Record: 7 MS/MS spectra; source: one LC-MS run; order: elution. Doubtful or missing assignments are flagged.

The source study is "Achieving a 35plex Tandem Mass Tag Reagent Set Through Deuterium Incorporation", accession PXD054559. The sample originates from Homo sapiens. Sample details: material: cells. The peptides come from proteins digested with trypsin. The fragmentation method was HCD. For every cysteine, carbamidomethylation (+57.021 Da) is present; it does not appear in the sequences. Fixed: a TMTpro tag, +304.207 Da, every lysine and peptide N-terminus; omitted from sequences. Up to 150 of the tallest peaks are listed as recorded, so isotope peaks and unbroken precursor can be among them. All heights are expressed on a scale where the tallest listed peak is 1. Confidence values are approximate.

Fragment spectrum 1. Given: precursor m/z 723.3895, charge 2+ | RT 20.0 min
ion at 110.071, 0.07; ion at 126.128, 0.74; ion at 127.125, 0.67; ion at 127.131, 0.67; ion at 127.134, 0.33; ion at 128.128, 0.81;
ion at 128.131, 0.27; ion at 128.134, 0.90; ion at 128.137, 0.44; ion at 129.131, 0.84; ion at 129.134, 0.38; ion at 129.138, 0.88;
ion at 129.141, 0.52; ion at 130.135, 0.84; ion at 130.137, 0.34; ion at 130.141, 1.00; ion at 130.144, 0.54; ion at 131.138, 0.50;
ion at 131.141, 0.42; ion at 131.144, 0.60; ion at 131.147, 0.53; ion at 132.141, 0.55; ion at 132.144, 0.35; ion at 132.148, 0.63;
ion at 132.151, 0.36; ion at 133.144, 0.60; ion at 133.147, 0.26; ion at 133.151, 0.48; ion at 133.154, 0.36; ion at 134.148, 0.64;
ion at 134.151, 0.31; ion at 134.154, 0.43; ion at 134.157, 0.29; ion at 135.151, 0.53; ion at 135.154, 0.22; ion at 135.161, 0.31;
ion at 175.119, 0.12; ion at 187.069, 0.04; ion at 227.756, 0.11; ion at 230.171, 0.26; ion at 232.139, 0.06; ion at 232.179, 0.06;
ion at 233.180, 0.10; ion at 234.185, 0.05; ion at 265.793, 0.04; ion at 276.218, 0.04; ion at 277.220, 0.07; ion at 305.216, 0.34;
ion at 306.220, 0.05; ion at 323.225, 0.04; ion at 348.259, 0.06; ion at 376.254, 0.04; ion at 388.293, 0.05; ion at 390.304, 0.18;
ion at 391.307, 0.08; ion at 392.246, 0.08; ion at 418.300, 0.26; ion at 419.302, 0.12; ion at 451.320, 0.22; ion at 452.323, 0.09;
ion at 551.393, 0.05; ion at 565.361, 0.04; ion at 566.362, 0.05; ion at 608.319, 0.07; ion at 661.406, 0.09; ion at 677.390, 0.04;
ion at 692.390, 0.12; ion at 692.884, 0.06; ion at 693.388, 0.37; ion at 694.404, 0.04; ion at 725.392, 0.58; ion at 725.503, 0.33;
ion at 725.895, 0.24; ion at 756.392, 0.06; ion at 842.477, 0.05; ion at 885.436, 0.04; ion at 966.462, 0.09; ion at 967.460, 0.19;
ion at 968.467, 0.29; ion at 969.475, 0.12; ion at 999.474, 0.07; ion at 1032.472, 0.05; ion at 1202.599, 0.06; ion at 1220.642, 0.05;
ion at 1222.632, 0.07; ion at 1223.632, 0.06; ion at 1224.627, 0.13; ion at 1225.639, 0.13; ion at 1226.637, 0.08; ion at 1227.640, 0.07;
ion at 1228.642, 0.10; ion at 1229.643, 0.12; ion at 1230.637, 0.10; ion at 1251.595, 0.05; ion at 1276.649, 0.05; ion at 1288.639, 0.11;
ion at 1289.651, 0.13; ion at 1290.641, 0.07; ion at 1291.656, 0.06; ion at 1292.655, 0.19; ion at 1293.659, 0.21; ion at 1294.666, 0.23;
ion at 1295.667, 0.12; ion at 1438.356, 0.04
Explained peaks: none
Putative peptide: unknown

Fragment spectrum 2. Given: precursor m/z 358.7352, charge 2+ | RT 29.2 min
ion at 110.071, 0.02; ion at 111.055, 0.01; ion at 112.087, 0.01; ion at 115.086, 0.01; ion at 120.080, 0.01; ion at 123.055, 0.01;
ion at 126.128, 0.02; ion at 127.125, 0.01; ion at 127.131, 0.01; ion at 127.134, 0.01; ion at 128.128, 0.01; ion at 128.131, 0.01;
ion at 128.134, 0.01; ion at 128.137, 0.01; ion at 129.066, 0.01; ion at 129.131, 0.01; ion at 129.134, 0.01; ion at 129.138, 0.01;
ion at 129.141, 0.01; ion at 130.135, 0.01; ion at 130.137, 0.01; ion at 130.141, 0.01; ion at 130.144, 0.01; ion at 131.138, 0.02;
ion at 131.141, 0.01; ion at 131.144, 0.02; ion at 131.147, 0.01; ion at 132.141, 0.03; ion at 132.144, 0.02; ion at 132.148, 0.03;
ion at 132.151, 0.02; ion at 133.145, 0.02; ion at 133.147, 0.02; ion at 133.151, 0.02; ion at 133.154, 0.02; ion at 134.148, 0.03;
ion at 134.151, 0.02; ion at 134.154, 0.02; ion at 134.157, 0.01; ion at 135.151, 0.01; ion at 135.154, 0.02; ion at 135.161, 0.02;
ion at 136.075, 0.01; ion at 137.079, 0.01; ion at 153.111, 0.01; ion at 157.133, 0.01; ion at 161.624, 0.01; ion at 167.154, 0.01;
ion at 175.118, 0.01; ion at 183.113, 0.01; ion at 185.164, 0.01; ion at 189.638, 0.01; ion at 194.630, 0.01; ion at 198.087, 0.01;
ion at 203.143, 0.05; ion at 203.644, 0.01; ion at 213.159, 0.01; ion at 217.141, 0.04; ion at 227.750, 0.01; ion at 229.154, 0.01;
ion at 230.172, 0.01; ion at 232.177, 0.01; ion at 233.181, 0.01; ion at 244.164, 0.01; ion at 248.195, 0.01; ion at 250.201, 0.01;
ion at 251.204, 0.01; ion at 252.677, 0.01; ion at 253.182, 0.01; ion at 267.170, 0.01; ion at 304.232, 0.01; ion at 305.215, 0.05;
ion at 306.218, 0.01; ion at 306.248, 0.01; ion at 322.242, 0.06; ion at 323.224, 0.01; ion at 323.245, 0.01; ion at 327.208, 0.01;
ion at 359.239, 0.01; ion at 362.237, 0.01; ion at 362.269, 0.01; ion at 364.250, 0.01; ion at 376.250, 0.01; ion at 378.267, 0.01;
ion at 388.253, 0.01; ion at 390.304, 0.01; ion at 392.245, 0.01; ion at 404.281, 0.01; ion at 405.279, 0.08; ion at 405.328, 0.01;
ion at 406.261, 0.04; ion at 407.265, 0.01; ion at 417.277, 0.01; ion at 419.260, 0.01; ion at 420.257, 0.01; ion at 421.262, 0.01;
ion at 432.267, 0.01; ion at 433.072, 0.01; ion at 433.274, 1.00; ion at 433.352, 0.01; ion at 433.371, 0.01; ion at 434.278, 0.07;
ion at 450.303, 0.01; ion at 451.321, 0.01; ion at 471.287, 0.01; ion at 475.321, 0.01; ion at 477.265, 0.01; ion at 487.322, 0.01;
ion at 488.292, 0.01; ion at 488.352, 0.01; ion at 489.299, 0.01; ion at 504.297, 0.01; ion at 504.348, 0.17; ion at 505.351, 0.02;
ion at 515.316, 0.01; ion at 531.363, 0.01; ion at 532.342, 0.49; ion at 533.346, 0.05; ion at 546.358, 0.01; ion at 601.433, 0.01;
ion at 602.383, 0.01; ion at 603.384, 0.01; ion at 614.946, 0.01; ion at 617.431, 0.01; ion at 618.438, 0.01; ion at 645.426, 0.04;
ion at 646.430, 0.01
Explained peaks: none
Putative peptide: no confident match

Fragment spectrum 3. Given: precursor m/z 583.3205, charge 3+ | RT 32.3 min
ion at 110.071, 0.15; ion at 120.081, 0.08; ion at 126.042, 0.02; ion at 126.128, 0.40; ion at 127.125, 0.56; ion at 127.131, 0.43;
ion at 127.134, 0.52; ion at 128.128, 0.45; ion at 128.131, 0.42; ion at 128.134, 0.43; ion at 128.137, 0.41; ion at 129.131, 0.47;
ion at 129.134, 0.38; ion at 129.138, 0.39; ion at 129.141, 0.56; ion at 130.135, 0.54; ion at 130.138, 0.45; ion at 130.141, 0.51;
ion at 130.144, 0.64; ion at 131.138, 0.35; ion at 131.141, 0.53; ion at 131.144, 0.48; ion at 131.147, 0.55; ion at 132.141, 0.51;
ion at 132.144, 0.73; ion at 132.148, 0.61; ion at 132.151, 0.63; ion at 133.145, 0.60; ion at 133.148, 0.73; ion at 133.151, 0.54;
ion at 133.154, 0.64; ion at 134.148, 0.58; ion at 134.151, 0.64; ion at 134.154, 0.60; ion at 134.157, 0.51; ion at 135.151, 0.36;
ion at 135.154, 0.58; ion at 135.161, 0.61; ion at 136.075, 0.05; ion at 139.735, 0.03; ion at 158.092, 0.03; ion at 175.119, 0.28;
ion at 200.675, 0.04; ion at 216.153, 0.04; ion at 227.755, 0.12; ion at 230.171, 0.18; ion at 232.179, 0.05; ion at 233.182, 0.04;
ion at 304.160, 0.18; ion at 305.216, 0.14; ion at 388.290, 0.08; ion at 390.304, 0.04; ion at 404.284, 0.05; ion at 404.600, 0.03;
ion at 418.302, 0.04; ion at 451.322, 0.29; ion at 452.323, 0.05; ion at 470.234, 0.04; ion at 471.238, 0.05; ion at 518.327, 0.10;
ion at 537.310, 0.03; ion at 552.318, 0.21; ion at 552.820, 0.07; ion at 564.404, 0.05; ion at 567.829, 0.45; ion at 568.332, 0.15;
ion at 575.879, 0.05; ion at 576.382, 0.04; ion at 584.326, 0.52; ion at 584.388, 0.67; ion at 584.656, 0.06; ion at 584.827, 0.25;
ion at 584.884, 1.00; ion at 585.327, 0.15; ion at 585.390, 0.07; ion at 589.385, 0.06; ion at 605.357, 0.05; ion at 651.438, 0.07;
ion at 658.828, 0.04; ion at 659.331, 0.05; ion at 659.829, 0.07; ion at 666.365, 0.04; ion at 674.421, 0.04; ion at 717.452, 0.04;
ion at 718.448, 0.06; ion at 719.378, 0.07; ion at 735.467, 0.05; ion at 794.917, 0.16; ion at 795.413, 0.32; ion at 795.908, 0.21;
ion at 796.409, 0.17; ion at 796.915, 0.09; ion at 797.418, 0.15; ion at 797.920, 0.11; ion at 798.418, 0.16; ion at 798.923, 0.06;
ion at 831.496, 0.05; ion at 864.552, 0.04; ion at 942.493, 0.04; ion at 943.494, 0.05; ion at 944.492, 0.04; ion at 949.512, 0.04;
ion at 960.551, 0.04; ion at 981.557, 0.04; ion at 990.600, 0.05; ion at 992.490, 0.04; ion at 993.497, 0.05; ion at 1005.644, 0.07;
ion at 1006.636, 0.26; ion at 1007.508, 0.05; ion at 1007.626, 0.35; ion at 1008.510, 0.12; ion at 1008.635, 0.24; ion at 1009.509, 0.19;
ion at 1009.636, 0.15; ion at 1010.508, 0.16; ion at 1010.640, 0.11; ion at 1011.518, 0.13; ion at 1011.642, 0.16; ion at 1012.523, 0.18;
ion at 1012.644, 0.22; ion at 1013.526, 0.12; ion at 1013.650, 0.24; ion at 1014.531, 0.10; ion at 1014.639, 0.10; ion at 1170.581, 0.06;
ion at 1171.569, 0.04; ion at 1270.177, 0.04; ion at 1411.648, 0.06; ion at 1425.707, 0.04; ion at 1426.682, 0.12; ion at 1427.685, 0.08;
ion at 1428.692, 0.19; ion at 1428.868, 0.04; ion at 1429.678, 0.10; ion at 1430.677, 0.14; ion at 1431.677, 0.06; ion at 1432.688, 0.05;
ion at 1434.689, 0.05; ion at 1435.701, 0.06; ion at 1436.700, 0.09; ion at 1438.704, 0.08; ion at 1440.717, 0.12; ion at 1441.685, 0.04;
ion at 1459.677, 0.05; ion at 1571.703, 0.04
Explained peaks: none
Putative peptide: no confident match

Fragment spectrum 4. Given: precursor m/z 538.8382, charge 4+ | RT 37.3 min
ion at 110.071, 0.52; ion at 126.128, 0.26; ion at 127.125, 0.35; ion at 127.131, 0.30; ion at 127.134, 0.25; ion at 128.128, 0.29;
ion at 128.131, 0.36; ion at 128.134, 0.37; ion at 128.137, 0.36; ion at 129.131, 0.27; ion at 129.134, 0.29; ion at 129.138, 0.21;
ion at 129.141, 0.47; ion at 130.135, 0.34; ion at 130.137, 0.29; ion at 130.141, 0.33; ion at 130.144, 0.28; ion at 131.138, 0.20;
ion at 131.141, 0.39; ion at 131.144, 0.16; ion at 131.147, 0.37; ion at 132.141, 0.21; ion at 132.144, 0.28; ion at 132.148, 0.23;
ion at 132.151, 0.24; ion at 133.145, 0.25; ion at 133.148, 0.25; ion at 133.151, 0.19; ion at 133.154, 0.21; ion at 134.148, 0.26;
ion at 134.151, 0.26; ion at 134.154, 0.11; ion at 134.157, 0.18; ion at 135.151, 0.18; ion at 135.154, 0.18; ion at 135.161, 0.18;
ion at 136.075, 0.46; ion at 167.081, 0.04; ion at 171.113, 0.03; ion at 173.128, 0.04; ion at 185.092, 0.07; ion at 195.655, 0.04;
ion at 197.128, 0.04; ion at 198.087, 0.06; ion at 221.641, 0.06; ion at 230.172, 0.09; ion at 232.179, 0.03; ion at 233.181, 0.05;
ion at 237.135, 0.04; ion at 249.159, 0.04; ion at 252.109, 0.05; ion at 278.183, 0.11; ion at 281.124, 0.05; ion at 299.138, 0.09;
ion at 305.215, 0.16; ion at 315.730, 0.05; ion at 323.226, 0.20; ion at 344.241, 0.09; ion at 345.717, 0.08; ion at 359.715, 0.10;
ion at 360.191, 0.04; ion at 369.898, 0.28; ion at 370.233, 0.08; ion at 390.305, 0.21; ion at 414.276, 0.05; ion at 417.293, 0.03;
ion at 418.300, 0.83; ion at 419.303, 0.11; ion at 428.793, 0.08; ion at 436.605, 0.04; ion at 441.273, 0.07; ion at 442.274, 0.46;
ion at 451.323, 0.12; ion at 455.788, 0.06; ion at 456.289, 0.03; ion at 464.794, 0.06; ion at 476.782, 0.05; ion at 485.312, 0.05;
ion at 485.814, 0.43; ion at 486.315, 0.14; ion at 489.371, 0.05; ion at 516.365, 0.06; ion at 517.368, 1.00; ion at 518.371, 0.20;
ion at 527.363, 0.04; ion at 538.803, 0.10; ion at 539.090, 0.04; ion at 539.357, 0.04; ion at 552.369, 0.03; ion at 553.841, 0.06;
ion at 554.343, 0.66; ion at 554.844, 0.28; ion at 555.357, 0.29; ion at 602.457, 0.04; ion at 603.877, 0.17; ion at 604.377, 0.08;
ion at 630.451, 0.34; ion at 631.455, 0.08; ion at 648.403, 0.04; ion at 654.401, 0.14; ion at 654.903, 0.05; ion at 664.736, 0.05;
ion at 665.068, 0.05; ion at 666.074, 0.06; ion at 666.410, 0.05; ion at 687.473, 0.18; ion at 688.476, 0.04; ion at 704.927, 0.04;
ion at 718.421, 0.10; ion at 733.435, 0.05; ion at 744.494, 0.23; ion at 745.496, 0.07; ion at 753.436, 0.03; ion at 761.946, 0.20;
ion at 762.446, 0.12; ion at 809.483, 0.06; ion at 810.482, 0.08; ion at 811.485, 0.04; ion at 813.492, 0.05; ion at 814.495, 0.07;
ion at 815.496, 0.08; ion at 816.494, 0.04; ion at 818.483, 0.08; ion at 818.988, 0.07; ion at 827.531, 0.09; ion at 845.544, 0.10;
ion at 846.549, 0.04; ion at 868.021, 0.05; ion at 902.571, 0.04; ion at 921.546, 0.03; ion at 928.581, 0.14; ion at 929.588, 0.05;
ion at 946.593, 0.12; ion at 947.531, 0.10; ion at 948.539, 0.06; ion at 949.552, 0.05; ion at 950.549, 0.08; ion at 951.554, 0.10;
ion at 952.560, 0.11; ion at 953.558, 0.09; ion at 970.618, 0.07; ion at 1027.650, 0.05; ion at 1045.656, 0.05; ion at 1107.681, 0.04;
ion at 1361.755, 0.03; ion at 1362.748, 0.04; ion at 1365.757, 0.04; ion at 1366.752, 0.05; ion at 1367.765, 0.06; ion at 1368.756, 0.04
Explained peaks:
451.32 y1
970.62 y5
733.44 y9++
761.95 y10++
818.48 y11++
868.02 y12++
418.30 b1
517.37 b2
630.45 b3
687.47 b4
527.36 b7++
753.44 y10-NH3++
809.48 y11-H2O++
390.31 a1
489.37 a2
602.46 a3
136.08 imm. Y
305.22 whole tag
126.13 reporter ion
127.13 reporter ion
127.13 reporter ion
127.13 reporter ion
128.13 reporter ion
128.13 reporter ion
128.13 reporter ion
128.14 reporter ion
129.13 reporter ion
129.13 reporter ion
129.14 reporter ion
129.14 reporter ion
130.14 reporter ion
130.14 reporter ion
130.14 reporter ion
130.14 reporter ion
131.14 reporter ion
131.14 reporter ion
131.14 reporter ion
131.15 reporter ion
132.14 reporter ion
132.14 reporter ion
132.15 reporter ion
132.15 reporter ion
133.15 reporter ion
133.15 reporter ion
133.15 reporter ion
133.15 reporter ion
134.15 reporter ion
134.15 reporter ion
134.15 reporter ion
134.16 reporter ion
135.15 reporter ion
135.15 reporter ion
135.16 reporter ion
419.30 b1 M+1
518.37 b2 M+1
631.46 b3 M+1
688.48 b4 M+1
762.45 y10++ M+1
818.99 y11++ M+1
Putative peptide: LVLGRLPESLRYK
How sure: possible, 60%

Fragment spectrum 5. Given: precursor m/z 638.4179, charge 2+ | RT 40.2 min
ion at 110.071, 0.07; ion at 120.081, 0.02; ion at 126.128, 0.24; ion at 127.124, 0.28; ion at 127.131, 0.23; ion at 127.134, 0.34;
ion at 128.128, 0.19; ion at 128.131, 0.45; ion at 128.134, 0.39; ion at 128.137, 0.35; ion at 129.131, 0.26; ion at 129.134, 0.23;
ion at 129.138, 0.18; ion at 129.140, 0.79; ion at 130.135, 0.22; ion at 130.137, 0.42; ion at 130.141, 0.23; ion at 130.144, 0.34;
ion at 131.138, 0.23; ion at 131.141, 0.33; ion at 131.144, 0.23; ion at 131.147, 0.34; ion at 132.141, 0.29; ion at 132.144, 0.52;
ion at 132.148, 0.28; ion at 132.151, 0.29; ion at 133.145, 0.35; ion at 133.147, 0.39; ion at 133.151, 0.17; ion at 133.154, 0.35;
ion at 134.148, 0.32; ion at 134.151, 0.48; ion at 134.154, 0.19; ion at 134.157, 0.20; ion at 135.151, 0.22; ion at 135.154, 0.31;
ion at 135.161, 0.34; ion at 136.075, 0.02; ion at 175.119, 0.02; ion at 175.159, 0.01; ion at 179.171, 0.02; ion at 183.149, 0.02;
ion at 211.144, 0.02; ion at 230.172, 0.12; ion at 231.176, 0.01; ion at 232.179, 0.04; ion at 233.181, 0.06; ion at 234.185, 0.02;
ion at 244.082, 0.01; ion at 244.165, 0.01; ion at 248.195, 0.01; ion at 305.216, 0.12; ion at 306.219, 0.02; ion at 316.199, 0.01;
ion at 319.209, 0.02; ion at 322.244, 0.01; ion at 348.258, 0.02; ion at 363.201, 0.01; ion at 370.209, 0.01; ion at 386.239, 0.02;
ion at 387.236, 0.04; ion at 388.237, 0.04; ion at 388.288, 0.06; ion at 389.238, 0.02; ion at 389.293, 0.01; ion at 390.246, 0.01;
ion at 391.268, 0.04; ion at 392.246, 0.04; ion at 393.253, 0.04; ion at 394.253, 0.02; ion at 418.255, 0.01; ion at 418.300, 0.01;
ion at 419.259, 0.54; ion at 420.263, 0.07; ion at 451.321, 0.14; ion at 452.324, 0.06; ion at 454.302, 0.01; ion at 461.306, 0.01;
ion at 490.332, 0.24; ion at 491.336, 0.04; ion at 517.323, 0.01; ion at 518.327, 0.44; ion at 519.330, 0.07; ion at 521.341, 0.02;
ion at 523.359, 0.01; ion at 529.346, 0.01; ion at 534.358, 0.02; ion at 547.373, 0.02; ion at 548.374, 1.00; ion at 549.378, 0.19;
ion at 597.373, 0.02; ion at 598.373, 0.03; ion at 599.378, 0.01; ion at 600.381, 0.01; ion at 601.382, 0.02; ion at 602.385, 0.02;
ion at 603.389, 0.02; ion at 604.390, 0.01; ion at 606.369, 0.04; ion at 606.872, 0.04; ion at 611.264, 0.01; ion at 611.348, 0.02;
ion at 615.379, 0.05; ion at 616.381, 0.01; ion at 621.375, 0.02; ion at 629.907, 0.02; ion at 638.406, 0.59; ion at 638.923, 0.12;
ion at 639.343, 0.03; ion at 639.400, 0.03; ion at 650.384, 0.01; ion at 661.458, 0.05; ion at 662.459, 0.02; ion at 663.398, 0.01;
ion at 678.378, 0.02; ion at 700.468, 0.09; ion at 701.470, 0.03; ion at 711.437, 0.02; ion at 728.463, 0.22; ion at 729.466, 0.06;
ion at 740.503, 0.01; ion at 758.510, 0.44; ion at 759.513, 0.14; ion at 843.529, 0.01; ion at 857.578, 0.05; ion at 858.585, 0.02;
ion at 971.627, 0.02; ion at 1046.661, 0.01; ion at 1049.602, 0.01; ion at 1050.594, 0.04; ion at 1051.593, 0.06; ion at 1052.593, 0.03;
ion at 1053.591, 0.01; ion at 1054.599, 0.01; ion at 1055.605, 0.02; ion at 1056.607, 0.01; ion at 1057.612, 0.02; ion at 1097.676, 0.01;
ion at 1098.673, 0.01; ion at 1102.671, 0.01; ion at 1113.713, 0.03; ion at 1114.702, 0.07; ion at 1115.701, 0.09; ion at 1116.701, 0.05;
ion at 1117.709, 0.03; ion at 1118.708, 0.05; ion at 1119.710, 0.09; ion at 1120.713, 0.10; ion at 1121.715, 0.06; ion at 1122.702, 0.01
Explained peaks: none
Putative peptide: no confident match

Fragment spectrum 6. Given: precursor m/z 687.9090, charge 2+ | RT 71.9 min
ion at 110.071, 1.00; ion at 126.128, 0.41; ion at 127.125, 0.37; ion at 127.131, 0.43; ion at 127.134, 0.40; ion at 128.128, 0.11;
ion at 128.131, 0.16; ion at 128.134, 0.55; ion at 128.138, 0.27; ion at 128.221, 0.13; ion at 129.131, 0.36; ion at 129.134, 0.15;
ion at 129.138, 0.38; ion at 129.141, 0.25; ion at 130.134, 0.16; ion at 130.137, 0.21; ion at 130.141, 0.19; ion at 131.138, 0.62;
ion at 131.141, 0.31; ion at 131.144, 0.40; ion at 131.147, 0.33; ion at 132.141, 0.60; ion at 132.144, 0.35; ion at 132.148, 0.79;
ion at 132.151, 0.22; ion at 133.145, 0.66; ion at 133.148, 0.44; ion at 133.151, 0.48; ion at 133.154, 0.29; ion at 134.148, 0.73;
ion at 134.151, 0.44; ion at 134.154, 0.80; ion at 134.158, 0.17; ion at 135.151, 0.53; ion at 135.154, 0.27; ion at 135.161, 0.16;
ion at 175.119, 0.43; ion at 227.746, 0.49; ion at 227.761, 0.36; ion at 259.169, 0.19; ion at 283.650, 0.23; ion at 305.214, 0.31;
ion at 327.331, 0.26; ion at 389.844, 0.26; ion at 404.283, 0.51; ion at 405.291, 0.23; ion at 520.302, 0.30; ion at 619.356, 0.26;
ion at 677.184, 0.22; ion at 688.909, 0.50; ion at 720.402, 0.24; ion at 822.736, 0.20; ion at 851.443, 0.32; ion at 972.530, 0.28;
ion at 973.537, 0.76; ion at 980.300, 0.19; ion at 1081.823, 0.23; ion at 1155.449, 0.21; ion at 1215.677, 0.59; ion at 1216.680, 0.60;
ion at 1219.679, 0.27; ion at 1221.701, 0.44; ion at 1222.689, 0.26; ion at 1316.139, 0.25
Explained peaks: none
Putative peptide: no confident match

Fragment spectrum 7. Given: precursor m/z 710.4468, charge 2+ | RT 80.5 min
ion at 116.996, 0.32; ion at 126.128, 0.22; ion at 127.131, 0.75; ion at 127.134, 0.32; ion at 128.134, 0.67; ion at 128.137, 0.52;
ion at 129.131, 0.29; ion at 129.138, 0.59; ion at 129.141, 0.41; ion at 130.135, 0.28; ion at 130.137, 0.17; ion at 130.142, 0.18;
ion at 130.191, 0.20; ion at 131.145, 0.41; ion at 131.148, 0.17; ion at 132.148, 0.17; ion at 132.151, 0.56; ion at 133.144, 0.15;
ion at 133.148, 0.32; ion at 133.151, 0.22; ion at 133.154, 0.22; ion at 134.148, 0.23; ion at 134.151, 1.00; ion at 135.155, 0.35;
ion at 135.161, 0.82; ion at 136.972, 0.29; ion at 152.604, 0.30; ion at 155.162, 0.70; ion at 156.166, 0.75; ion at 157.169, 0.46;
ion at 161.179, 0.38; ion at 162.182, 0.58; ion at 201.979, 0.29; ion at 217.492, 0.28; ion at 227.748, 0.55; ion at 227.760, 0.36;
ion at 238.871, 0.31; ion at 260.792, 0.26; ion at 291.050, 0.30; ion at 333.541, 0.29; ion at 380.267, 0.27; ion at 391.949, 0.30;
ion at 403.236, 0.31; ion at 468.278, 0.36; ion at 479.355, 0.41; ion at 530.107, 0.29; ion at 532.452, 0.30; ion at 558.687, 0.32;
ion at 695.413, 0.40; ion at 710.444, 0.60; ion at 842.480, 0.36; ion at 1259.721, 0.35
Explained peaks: none
Putative peptide: no peptide assigned